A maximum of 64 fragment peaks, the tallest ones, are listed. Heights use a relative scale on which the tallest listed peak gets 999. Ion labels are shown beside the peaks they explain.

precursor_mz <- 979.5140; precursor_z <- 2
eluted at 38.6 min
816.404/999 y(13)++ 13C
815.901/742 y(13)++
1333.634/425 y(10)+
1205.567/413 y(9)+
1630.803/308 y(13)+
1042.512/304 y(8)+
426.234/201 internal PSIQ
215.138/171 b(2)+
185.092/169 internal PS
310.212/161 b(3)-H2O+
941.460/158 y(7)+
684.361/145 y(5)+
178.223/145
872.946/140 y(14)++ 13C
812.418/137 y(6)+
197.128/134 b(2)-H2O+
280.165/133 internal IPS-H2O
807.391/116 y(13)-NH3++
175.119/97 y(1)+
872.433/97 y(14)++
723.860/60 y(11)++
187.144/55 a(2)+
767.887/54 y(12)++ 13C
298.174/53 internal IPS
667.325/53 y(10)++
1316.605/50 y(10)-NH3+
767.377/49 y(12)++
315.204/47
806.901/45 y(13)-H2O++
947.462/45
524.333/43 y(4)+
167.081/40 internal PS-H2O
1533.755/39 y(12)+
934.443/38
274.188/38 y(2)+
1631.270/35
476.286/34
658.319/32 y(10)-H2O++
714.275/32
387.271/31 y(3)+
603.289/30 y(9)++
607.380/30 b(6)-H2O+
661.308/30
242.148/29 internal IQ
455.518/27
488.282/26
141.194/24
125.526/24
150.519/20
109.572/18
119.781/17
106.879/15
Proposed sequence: LTIPSIQYTEQC(cam)HLVR [99%]
Modifications: carbamidomethylation on C12 | Precursor error: +2.2 ppm | Bonds covered: 14 of 15

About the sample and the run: Experimental condition: run type: standard; material: synthetic tryptic peptide pool. MS2 spectra: HCD, acquired on Orbitrap Fusion ETD. Origin: chemical peptide synthesis.